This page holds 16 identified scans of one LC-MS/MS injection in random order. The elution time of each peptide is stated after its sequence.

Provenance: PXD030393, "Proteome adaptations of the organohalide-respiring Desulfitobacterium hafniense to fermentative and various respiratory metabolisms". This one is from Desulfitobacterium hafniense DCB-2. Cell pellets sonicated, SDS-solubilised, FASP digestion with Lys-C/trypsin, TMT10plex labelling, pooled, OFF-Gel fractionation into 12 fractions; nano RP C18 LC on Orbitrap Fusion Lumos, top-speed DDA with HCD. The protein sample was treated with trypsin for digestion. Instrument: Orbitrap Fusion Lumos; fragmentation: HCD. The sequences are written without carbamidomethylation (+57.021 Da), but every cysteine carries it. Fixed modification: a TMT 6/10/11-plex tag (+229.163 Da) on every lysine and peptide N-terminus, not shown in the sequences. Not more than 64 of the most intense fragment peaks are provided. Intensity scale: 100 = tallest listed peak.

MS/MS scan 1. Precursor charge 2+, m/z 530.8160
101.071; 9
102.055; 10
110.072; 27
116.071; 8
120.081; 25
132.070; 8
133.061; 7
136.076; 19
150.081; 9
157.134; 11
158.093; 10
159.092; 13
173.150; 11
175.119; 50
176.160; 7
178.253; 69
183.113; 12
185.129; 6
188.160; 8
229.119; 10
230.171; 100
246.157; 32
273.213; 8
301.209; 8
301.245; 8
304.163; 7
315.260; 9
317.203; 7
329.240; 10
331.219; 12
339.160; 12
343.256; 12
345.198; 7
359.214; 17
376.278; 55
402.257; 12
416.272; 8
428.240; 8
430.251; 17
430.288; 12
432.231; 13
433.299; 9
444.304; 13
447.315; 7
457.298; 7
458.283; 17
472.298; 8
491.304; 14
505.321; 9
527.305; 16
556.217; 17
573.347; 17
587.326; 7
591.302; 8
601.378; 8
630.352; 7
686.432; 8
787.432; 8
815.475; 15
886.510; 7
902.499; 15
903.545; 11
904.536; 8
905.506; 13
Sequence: TIELEAR (confidence 0.99)
Peak annotations: 175.119 (y1), 246.157 (y2), 331.219 (b1), 444.304 (b2), 573.347 (b3), 686.432 (b4), 815.475 (b5), 886.510 (b6), 158.093 (y1-17), 102.055 (E immonium), 230.171 (intact tag)
Recorded at 69.6 min

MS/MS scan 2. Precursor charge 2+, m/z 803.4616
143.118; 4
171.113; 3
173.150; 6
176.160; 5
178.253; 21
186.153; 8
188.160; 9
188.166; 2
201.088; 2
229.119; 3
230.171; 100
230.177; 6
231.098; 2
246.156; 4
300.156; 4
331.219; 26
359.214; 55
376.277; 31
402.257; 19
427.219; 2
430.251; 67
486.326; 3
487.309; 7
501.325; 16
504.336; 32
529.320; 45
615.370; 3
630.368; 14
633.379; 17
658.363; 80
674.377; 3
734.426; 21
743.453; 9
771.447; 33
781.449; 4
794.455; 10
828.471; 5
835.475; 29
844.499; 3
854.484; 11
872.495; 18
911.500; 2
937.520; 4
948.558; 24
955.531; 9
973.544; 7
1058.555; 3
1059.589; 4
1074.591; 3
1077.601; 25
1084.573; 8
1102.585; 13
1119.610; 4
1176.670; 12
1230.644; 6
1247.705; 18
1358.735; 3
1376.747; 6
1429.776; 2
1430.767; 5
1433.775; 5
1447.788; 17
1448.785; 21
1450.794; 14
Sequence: EAVELTTEQK (confidence 0.99)
Peak annotations: 376.277 (y1), 504.336 (y2), 633.379 (y3), 734.426 (y4), 835.475 (y5), 948.558 (y6), 1077.601 (y7), 1176.670 (y8), 1247.705 (y9), 359.214 (b1), 430.251 (b2), 529.320 (b3), 658.363 (b4), 771.447 (b5), 872.495 (b6), 973.544 (b7), 1102.585 (b8), 1230.644 (b9), 486.326 (y2-18), 487.309 (y2-17), 615.370 (y3-18), 1059.589 (y7-18), 854.484 (b6-18), 955.531 (b7-18), 1084.573 (b8-18), 331.219 (a1), 402.257 (a2), 501.325 (a3), 630.368 (a4), 743.453 (a5), 844.499 (a6), 1074.591 (a8), 794.455 (p-18^2+), 143.118 (internal AV-28), 171.113 (internal AV), 229.119 (internal VE), 231.098 (internal TE), 300.156 (internal AVE), 230.171 (intact tag)
Recorded at 71.9 min

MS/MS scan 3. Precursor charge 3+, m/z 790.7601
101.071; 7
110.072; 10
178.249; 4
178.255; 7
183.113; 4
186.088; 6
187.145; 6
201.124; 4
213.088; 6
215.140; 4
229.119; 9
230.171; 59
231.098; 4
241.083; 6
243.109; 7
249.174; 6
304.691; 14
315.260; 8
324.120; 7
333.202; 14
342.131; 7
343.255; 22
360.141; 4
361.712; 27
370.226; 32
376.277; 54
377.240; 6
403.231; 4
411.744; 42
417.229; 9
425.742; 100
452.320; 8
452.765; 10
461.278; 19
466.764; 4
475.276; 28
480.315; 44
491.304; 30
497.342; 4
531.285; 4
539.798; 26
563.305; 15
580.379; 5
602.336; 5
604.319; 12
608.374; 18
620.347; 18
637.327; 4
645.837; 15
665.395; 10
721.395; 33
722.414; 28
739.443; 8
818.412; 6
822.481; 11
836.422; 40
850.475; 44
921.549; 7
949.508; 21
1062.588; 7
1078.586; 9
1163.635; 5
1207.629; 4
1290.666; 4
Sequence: LHQGGQVEETLLDTEDK (confidence 0.99)
Peak annotations: 376.277 (y1), 491.304 (y2), 620.347 (y3), 721.395 (y4), 836.422 (y5), 949.508 (y6), 1062.588 (y7), 1163.635 (y8), 343.255 (b1), 480.315 (b2), 608.374 (b3), 304.691 (b3^2+), 665.395 (b4), 333.202 (b4^2+), 722.414 (b5), 361.712 (b5^2+), 850.475 (b6), 425.742 (b6^2+), 475.276 (b7^2+), 1078.586 (b8), 539.798 (b8^2+), 1207.629 (b9), 604.319 (b9^2+), 602.336 (y3-18), 818.412 (y5-18), 417.229 (b6-17^2+), 466.764 (b7-17^2+), 531.285 (b8-17^2+), 1290.666 (b10-18), 645.837 (b10-18^2+), 315.260 (a1), 452.320 (a2), 580.379 (a3), 822.481 (a6), 186.088 (internal QG), 187.145 (internal TL-28), 201.124 (internal VE-28), 213.088 (internal ET-18), 215.140 (internal TL), 229.119 (internal VE), 231.098 (internal ET), 243.109 (internal QGG), 342.131 (internal EET-18), 360.141 (internal EET), 101.071 (Q immonium), 110.072 (H immonium), 230.171 (intact tag)
Recorded at 81.2 min

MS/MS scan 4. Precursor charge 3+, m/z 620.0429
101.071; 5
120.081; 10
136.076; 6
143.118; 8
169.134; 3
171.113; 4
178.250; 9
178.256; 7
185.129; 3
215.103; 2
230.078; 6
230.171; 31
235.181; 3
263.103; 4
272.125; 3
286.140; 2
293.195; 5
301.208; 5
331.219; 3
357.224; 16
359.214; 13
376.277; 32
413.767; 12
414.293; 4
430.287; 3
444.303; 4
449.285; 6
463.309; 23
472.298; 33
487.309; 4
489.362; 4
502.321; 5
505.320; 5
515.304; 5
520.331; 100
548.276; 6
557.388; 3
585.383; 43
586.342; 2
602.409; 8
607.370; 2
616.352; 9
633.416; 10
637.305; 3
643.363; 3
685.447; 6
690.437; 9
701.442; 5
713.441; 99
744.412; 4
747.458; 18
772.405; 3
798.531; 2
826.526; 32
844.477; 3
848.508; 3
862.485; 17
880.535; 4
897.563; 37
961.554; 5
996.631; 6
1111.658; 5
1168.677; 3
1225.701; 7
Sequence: ELLQLAVDGGIGSK (confidence 0.99)
Peak annotations: 376.277 (y1), 463.309 (y2), 520.331 (y3), 633.416 (y4), 690.437 (y5), 747.458 (y6), 862.485 (y7), 961.554 (y8), 359.214 (b1), 472.298 (b2), 585.383 (b3), 713.441 (b4), 826.526 (b5), 897.563 (b6), 996.631 (b7), 1111.658 (b8), 1168.677 (b9), 1225.701 (b10), 502.321 (y3-18), 844.477 (y7-18), 880.535 (b6-17), 331.219 (a1), 444.303 (a2), 557.388 (a3), 685.447 (a4), 798.531 (a5), 143.118 (internal AV-28), 171.113 (internal AV), 185.129 (internal LA), 215.103 (internal VD), 230.078 (internal DGG), 272.125 (internal VDG), 286.140 (internal AVD), 101.071 (Q immonium), 230.171 (intact tag)
Recorded at 109.6 min

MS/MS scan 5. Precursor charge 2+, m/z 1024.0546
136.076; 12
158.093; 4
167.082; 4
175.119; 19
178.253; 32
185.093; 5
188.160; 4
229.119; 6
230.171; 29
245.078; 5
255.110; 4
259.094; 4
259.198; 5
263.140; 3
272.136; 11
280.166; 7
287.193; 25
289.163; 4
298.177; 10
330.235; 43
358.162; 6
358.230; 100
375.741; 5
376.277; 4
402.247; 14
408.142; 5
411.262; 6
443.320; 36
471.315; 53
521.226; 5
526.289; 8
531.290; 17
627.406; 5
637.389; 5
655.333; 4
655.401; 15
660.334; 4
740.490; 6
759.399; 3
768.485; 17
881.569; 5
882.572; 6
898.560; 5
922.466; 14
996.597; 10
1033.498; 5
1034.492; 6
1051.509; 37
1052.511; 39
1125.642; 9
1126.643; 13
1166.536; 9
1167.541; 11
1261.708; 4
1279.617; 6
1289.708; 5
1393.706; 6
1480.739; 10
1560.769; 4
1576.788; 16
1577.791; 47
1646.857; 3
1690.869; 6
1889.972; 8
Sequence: GALPSLIDEYVEEINR (confidence 0.99)
Peak annotations: 175.119 (y1), 289.163 (y2), 402.247 (y3), 531.290 (y4), 660.334 (y5), 759.399 (y6), 922.466 (y7), 1051.509 (y8), 1166.536 (y9), 1279.617 (y10), 1576.788 (y13), 287.193 (b1), 358.230 (b2), 471.315 (b3), 655.401 (b5), 768.485 (b6), 881.569 (b7), 996.597 (b8), 1125.642 (b9), 158.093 (y1-17), 272.136 (y2-17), 1033.498 (y8-18), 1034.492 (y8-17), 637.389 (b5-18), 259.198 (a1), 330.235 (a2), 443.320 (a3), 627.406 (a5), 740.490 (a6), 167.082 (internal PS-18), 185.093 (internal PS), 229.119 (internal ID), 245.078 (internal DE), 259.094 (internal EE), 263.140 (internal YV), 280.166 (internal LPS-18), 298.177 (internal LPS), 358.162 (internal IDE), 408.142 (internal DEY), 411.262 (internal LPSL), 521.226 (internal IDEY), 526.289 (internal PSLID), 655.333 (internal PSLIDE), 136.076 (Y immonium), 230.171 (intact tag), 1052.511 (y8 13C), 1167.541 (y9 13C)
Recorded at 121.5 min

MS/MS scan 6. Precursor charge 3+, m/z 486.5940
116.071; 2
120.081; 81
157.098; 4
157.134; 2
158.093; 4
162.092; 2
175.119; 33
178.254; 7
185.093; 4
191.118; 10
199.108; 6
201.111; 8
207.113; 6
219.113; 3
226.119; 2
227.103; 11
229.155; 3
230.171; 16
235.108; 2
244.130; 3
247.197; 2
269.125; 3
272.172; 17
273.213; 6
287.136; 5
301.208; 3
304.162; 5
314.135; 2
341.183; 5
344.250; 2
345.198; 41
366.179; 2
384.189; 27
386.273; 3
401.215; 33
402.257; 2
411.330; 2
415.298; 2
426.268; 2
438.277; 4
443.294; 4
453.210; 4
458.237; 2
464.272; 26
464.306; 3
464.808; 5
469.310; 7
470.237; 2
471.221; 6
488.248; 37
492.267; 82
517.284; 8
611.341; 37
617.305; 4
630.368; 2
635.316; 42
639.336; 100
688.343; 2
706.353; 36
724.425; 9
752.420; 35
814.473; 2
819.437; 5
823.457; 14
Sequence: DFFLAFSPER (confidence 0.99)
Peak annotations: 175.119 (y1), 304.162 (y2), 401.215 (y3), 201.111 (y3^2+), 488.248 (y4), 635.316 (y5), 706.353 (y6), 819.437 (y7), 345.198 (b1), 492.267 (b2), 639.336 (b3), 752.420 (b4), 823.457 (b5), 158.093 (y1-17), 287.136 (y2-17), 384.189 (y3-17), 470.237 (y4-18), 471.221 (y4-17), 617.305 (y5-18), 688.343 (y6-18), 464.272 (a2), 611.341 (a3), 724.425 (a4), 157.098 (internal SP-28), 185.093 (internal SP), 191.118 (internal AF-28), 199.108 (internal PE-28), 207.113 (internal FS-28), 219.113 (internal AF), 227.103 (internal PE), 235.108 (internal FS), 314.135 (internal SPE), 120.081 (F immonium), 230.171 (intact tag)
Recorded at 111.3 min

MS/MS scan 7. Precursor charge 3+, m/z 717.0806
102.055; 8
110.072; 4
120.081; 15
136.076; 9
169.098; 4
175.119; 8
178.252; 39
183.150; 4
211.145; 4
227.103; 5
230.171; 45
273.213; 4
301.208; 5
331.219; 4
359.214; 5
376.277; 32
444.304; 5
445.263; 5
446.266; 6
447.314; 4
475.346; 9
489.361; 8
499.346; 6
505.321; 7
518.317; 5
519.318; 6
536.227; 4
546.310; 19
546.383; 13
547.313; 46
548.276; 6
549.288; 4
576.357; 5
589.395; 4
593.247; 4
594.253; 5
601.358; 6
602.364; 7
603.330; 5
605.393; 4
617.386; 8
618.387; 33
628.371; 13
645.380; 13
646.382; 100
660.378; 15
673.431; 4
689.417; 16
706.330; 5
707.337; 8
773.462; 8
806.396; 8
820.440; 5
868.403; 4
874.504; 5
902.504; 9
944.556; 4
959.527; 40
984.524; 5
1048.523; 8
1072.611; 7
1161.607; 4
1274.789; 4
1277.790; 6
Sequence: AVVM[+15.9949]SEEGLLDTLAVK (confidence 0.99)
Peak annotations: 376.277 (y1), 475.346 (y2), 546.383 (y3), 301.208 (b1), 499.346 (b3), 646.382 (b4), 1048.523 (b8), 1161.607 (b9), 628.371 (b4-18), 984.524 (b8-64), 273.213 (a1), 618.387 (a4), 102.055 (E immonium), 230.171 (intact tag)
Recorded at 109.9 min

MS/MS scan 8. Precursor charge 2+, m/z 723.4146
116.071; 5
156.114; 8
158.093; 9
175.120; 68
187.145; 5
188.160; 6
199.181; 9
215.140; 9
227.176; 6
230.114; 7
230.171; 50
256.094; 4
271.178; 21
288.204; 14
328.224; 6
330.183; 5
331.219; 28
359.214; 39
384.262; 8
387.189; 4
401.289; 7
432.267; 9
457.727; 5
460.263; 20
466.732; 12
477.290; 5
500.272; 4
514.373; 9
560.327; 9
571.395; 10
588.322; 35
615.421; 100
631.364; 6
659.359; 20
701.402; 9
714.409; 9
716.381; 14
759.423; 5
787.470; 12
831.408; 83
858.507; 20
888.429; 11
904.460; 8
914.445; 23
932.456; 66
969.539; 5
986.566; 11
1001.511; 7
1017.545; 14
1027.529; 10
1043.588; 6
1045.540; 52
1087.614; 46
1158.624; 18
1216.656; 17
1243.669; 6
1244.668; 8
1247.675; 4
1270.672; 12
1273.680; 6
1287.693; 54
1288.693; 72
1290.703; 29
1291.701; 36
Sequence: ETQAGDTLIIR (confidence 0.99)
Peak annotations: 175.120 (y1), 288.204 (y2), 401.289 (y3), 514.373 (y4), 615.421 (y5), 787.470 (y7), 858.507 (y8), 986.566 (y9), 1087.614 (y10), 359.214 (b1), 460.263 (b2), 588.322 (b3), 659.359 (b4), 716.381 (b5), 831.408 (b6), 932.456 (b7), 1045.540 (b8), 1158.624 (b9), 158.093 (y1-17), 271.178 (y2-17), 384.262 (y3-17), 969.539 (y9-17), 914.445 (b7-18), 1027.529 (b8-18), 331.219 (a1), 432.267 (a2), 560.327 (a3), 631.364 (a4), 904.460 (a7), 1017.545 (a8), 714.409 (p-18^2+), 187.145 (internal TL-28), 199.181 (internal LI-28), 215.140 (internal TL), 227.176 (internal LI), 230.114 (internal TQ), 328.224 (internal TLI), 387.189 (internal GDTL), 230.171 (intact tag)
Recorded at 74.7 min

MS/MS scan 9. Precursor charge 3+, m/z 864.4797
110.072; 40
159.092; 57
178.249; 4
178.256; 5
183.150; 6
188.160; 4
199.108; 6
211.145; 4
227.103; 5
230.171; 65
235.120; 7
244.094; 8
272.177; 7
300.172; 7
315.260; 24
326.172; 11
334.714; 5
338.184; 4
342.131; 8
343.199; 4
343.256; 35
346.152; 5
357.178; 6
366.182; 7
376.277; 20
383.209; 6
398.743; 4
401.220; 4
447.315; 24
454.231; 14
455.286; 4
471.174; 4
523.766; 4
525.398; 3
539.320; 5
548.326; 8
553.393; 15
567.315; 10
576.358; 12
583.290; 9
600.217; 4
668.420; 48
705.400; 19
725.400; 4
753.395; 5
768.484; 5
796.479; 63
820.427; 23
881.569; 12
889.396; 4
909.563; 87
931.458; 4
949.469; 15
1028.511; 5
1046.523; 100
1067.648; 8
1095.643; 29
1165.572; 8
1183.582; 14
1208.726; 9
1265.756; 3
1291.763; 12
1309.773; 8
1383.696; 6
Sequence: LPIDQLWITVHPEDEEAK (confidence 0.99)
Peak annotations: 376.277 (y1), 447.315 (y2), 576.358 (y3), 705.400 (y4), 820.427 (y5), 949.469 (y6), 1046.523 (y7), 523.766 (y7^2+), 1183.582 (y8), 1383.696 (y10), 343.256 (b1), 553.393 (b3), 668.420 (b4), 796.479 (b5), 909.563 (b6), 1095.643 (b7), 1208.726 (b8), 1309.773 (b9), 931.458 (y6-18), 1028.511 (y7-18), 1165.572 (y8-18), 583.290 (y8-18^2+), 1291.763 (b9-18), 315.260 (a1), 525.398 (a3), 768.484 (a5), 881.569 (a6), 1067.648 (a7), 183.150 (internal PI-28), 199.108 (internal PE-28), 211.145 (internal PI), 227.103 (internal PE), 235.120 (internal HP), 244.094 (internal DQ), 272.177 (internal LW-28), 300.172 (internal LW), 326.172 (internal PID), 338.184 (internal TVH), 342.131 (internal PED), 357.178 (internal IDQ), 383.209 (internal WIT-18), 401.220 (internal WIT), 454.231 (internal PIDQ), 471.174 (internal PEDE), 567.315 (internal PIDQL), 600.217 (internal PEDEE), 753.395 (internal PIDQLW), 110.072 (H immonium), 159.092 (W immonium), 230.171 (intact tag)
Recorded at 113.2 min

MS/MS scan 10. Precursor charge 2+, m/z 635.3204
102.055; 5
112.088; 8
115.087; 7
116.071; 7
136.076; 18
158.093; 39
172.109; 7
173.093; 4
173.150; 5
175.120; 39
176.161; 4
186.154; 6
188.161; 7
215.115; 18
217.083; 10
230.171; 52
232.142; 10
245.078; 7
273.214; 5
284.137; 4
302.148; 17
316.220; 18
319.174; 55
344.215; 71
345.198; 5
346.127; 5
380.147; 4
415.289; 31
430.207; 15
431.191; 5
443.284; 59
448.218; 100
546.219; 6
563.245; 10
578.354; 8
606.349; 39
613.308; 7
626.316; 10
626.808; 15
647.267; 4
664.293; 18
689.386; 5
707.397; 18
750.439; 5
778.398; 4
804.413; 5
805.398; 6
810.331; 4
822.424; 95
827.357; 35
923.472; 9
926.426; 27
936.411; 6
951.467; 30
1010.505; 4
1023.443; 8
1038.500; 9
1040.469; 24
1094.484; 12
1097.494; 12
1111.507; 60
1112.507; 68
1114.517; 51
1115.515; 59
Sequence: NVYTDESGR (confidence 0.99)
Peak annotations: 175.120 (y1), 232.142 (y2), 319.174 (y3), 448.218 (y4), 563.245 (y5), 664.293 (y6), 827.357 (y7), 926.426 (y8), 344.215 (b1), 443.284 (b2), 606.349 (b3), 707.397 (b4), 822.424 (b5), 951.467 (b6), 1038.500 (b7), 158.093 (y1-17), 215.115 (y2-17), 302.148 (y3-17), 430.207 (y4-18), 431.191 (y4-17), 546.219 (y5-17), 647.267 (y6-17), 810.331 (y7-17), 689.386 (b4-18), 804.413 (b5-18), 805.398 (b5-17), 316.220 (a1), 415.289 (a2), 578.354 (a3), 923.472 (a6), 1010.505 (a7), 626.316 (p-18^2+), 626.808 (p-17^2+), 217.083 (internal TD), 245.078 (internal DE), 346.127 (internal TDE), 380.147 (internal YTD), 102.055 (E immonium), 112.088 (R-17 immonium), 136.076 (Y immonium), 230.171 (intact tag)
Recorded at 50.9 min

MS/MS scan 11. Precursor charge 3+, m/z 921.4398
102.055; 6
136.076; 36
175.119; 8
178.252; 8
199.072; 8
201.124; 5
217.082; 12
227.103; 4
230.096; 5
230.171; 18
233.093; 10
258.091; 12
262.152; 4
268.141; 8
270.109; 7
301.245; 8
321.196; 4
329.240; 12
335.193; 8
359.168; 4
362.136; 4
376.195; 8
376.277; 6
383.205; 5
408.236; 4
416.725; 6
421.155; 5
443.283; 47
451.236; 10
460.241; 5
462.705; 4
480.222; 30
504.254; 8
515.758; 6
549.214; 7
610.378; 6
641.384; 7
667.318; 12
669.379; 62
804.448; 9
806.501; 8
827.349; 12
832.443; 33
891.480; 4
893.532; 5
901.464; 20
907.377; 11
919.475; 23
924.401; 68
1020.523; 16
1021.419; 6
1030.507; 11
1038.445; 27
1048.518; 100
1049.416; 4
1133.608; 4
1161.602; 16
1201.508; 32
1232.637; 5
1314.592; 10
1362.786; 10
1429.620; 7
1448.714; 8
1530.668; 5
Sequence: VNPEYSEIATDIYNPCYQNSR (confidence 0.99)
Peak annotations: 175.119 (y1), 262.152 (y2), 376.195 (y3), 504.254 (y4), 667.318 (y5), 827.349 (y6), 924.401 (y7), 462.705 (y7^2+), 1038.445 (y8), 1201.508 (y9), 1314.592 (y10), 1429.620 (y11), 1530.668 (y12), 329.240 (b1), 443.283 (b2), 669.379 (b4), 832.443 (b5), 919.475 (b6), 1048.518 (b7), 1161.602 (b8), 1232.637 (b9), 1448.714 (b11), 359.168 (y3-17), 907.377 (y7-17), 1021.419 (y8-17), 901.464 (b6-18), 1030.507 (b7-18), 301.245 (a1), 641.384 (a4), 804.448 (a5), 891.480 (a6), 1020.523 (a7), 1133.608 (a8), 199.072 (internal SE-18), 217.082 (internal SE), 227.103 (internal PE), 230.096 (internal PC-28), 258.091 (internal PC), 421.155 (internal PCY), 549.214 (internal PCYQ), 102.055 (E immonium), 136.076 (Y immonium), 230.171 (intact tag)
Recorded at 95.0 min

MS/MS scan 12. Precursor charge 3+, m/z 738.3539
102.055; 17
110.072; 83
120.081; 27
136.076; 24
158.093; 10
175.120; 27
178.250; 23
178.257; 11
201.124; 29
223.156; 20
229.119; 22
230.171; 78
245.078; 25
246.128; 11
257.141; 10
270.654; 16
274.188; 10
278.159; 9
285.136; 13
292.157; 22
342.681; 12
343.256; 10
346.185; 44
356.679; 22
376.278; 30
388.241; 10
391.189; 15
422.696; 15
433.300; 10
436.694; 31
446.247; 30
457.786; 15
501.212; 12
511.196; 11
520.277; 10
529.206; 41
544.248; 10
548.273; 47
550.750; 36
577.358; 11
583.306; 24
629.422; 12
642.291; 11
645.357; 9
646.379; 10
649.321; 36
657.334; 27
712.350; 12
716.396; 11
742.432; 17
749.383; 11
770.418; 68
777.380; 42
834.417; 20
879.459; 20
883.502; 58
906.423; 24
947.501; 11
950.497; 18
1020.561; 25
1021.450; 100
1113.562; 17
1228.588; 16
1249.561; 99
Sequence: TDHECIDYAYALEEVR (confidence 0.99)
Peak annotations: 175.120 (y1), 274.188 (y2), 645.357 (y5), 716.396 (y6), 879.459 (y7), 950.497 (y8), 1113.562 (y9), 1228.588 (y10), 446.247 (b2), 583.306 (b3), 292.157 (b3^2+), 712.350 (b4), 356.679 (b4^2+), 436.694 (b5^2+), 550.750 (b7^2+), 158.093 (y1-17), 102.055 (E immonium), 110.072 (H immonium), 136.076 (Y immonium), 230.171 (intact tag)
Recorded at 87.0 min

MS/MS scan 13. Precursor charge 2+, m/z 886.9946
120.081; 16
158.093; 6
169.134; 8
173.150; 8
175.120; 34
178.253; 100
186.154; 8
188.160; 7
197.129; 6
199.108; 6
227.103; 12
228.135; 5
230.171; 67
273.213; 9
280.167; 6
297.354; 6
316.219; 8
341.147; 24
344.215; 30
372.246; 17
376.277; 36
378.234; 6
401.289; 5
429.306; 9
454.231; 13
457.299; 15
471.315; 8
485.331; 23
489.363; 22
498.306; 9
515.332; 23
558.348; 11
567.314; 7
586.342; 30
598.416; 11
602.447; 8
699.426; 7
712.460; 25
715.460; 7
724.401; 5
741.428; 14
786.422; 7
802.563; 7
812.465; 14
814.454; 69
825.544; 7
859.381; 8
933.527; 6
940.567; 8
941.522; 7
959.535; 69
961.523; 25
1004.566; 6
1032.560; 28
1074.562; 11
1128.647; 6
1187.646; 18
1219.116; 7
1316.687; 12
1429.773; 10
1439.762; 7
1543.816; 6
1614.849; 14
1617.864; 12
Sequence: NLELDFAPENLLR (confidence 0.99)
Peak annotations: 175.120 (y1), 401.289 (y3), 515.332 (y4), 741.428 (y6), 812.465 (y7), 959.535 (y8), 1074.562 (y9), 1187.646 (y10), 1316.687 (y11), 1429.773 (y12), 344.215 (b1), 457.299 (b2), 586.342 (b3), 699.426 (b4), 814.454 (b5), 961.523 (b6), 1032.560 (b7), 158.093 (y1-17), 498.306 (y4-17), 724.401 (y6-17), 941.522 (y8-18), 316.219 (a1), 429.306 (a2), 558.348 (a3), 933.527 (a6), 1004.566 (a7), 199.108 (internal PE-28), 227.103 (internal PE), 228.135 (internal NL), 341.147 (internal PEN), 454.231 (internal PENL), 567.314 (internal PENLL), 120.081 (F immonium), 230.171 (intact tag)
Recorded at 115.4 min

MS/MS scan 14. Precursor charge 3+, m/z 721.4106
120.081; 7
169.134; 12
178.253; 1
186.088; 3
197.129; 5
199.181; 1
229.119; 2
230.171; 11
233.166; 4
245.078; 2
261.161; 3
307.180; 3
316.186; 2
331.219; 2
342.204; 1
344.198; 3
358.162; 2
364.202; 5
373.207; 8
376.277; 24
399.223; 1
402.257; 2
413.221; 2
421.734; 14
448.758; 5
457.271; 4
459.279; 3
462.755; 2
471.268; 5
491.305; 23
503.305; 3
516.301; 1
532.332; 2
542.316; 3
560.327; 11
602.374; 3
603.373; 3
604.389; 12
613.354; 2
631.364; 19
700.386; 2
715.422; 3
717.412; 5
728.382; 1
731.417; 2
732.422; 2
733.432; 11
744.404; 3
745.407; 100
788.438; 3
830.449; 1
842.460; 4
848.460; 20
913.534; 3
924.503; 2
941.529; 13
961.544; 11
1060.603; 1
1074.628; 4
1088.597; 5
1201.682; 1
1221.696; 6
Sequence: TAGTANPVFLLDEIDK (confidence 0.99)
Peak annotations: 376.277 (y1), 491.305 (y2), 604.389 (y3), 733.432 (y4), 848.460 (y5), 961.544 (y6), 1074.628 (y7), 1221.696 (y8), 331.219 (b1), 402.257 (b2), 459.279 (b3), 560.327 (b4), 631.364 (b5), 745.407 (b6), 842.460 (b7), 941.529 (b8), 1088.597 (b9), 1201.682 (b10), 715.422 (y4-18), 830.449 (y5-18), 542.316 (b4-18), 613.354 (b5-18), 728.382 (b6-17), 924.503 (b8-17), 532.332 (a4), 603.373 (a5), 717.412 (a6), 913.534 (a8), 1060.603 (a9), 169.134 (internal PV-28), 186.088 (internal AN), 197.129 (internal PV), 229.119 (internal LD), 233.166 (internal FL-28), 245.078 (internal DE), 261.161 (internal FL), 342.204 (internal LLD), 344.198 (internal PVF), 358.162 (internal LDE), 120.081 (F immonium), 230.171 (intact tag)
Recorded at 116.6 min

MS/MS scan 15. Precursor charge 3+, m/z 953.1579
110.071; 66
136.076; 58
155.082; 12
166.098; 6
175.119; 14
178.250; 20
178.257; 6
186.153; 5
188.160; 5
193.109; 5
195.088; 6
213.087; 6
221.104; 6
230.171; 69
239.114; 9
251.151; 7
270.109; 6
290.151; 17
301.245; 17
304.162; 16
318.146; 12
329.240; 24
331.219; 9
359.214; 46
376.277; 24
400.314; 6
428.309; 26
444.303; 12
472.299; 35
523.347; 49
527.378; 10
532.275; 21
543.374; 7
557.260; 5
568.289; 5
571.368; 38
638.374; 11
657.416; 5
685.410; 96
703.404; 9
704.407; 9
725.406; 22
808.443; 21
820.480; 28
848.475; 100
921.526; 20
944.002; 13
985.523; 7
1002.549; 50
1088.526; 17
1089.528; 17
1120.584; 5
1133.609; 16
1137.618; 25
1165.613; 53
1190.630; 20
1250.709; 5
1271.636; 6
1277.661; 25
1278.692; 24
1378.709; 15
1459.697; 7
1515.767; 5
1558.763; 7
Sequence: EIVNYPGYIHTSGPDLM[+15.9949]SDFK (confidence 0.99)
Peak annotations: 376.277 (y1), 523.347 (y2), 638.374 (y3), 725.406 (y4), 985.523 (y6), 359.214 (b1), 472.299 (b2), 571.368 (b3), 685.410 (b4), 848.475 (b5), 1002.549 (b7), 1165.613 (b8), 1278.692 (b9), 808.443 (y5-64), 921.526 (y6-64), 1133.609 (y8-64), 1190.630 (y9-64), 1277.661 (y10-64), 1378.709 (y11-64), 1515.767 (y12-64), 331.219 (a1), 444.303 (a2), 543.374 (a3), 657.416 (a4), 820.480 (a5), 1137.618 (a8), 1250.709 (a9), 155.082 (internal PG), 213.087 (internal PD), 221.104 (internal HT-18), 239.114 (internal HT), 251.151 (internal IH), 270.109 (internal GPD), 318.146 (internal YPG), 568.289 (internal PGYIH), 110.071 (H immonium), 136.076 (Y immonium), 230.171 (intact tag)
Recorded at 94.2 min

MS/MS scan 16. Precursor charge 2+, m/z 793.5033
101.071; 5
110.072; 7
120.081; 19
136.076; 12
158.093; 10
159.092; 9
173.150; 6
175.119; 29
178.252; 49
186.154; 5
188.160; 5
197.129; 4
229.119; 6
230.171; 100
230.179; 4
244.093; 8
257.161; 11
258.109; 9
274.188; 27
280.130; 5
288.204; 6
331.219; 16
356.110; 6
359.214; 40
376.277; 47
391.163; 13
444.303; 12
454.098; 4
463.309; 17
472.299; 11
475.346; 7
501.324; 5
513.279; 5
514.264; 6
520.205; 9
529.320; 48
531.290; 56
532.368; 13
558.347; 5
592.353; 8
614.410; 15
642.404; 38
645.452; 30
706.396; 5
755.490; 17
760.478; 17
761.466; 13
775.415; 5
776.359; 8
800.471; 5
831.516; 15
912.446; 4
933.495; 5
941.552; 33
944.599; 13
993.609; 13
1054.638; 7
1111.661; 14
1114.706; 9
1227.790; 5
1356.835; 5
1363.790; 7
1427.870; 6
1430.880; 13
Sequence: EIGLIADLGVK (confidence 0.99)
Peak annotations: 376.277 (y1), 475.346 (y2), 532.368 (y3), 645.452 (y4), 760.478 (y5), 831.516 (y6), 944.599 (y7), 1114.706 (y9), 1227.790 (y10), 359.214 (b1), 472.299 (b2), 529.320 (b3), 642.404 (b4), 755.490 (b5), 941.552 (b7), 1054.638 (b8), 1111.661 (b9), 331.219 (a1), 444.303 (a2), 501.324 (a3), 614.410 (a4), 229.119 (internal DL), 230.171 (intact tag)
Recorded at 110.1 min